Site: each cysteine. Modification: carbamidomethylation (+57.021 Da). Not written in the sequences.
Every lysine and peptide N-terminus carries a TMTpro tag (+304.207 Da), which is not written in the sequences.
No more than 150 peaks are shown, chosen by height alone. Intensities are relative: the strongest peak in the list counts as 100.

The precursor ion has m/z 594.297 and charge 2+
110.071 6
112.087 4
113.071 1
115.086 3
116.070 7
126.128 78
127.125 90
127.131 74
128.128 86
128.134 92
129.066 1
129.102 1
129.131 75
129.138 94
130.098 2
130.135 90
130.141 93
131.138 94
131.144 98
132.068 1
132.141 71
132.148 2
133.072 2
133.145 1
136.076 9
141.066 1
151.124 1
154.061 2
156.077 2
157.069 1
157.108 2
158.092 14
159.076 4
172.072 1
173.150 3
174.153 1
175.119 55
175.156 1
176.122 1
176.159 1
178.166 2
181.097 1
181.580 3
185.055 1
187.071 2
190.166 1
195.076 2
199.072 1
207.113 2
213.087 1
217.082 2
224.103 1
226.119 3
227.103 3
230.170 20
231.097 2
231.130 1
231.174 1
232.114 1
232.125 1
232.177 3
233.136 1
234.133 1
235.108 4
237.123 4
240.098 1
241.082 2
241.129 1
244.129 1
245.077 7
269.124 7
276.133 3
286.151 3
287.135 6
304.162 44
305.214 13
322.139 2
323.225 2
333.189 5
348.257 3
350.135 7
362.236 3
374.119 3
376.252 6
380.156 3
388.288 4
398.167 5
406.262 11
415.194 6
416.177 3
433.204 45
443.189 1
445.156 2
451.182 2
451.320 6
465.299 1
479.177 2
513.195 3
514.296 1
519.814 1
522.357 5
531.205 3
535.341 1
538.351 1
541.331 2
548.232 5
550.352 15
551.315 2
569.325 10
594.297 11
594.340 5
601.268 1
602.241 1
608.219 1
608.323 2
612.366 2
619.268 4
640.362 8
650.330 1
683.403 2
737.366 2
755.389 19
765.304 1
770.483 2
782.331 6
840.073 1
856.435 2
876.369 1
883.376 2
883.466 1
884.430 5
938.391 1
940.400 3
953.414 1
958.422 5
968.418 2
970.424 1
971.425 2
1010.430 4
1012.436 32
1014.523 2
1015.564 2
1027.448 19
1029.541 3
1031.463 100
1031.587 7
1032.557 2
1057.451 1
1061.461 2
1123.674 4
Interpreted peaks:
mz,ion
175.119,y1 +R
304.162,y2 +E
433.204,y3 +E
548.232,y4 +D
619.268,y5 +A
782.331,y6 +Y
406.262,b1 +T
569.325,b2 +Y
640.362,b3 +A
755.389,b4 +D
884.430,b5 +E
157.108,y1-H2O
158.092,y1-NH3
286.151,y2-H2O
287.135,y2-NH3
415.194,y3-H2O
416.177,y3-NH3
531.205,y4-NH3
602.241,y5-NH3
765.304,y6-NH3
551.315,b2-H2O
541.331,a2
612.366,a3
856.435,a5
594.297,prec 2+
350.135,internal-YAD
374.119,internal-DEE
445.156,internal-ADEE
479.177,internal-YADE
112.087,immonium R-NH3
136.076,immonium Y
305.214,intact tag
126.128,tag reporter
127.125,tag reporter
127.131,tag reporter
128.128,tag reporter
128.134,tag reporter
129.131,tag reporter
129.138,tag reporter
130.135,tag reporter
130.141,tag reporter
131.138,tag reporter
131.144,tag reporter
132.141,tag reporter
132.148,tag reporter
133.145,tag reporter
176.122,y1 isotope
Peptide: TYADEER
Confidence: 99%
PTMs: only the fixed ones
Formula: C44[13C]7H79N11[15N]2O19
Monoisotopic mass: 1186.5791 Da
Backbone bonds with an ion: 6 of 6
Source protein: Cysteine-rich motor neuron 1 protein (Crim1, Q9JLL0)
Location: 825-831
Precursor neutral mass: 1186.579 Da
Residues whose order the peaks leave open: none

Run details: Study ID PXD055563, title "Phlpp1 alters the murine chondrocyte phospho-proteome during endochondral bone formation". Organism: Mus musculus. Recorded for this sample: material: chondrocytes; extract: total protein (unenriched); fraction: 08. enzyme=trypsin. Measured on Orbitrap Fusion Lumos.